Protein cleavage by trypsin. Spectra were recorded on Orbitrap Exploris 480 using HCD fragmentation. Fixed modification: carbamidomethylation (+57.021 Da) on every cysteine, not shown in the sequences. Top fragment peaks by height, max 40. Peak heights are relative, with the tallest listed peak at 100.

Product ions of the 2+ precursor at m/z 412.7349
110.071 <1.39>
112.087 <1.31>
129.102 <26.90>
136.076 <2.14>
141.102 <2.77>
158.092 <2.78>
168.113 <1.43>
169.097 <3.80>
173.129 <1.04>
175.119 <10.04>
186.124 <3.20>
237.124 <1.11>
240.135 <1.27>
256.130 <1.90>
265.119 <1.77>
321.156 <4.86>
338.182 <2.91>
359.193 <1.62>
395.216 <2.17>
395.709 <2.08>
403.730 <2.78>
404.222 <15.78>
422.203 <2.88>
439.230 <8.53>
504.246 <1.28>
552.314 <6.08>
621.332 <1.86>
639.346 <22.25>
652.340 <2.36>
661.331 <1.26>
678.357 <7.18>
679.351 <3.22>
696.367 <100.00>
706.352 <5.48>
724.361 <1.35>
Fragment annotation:
immonium R-NH3 112.087
immonium Y 136.076
y1-NH3 158.092
b2-H2O 168.113
b2-NH3 169.097
y1 175.119
b2 186.124
internal TY-CO 237.124
b3-NH3 256.130
internal TY 265.119
y2-NH3 321.156
y2 338.182
internal GSLT 359.193
parent-H2O++ 403.730
parent-NH3++ 404.222
y3-NH3 422.203
y3 439.230
y4 552.314
y5-H2O 621.332
y5 639.346
y6-H2O 678.357
y6 696.367
Match: KGSLTYR
ID confidence: confident, 99%
Mods: none; Molecular formula: C36H61N11O11; Precursor error: +0.1 ppm; Matched intensity: 80%; Cleavages seen: 6 of 6; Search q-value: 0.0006; Residues the ladder does not order: none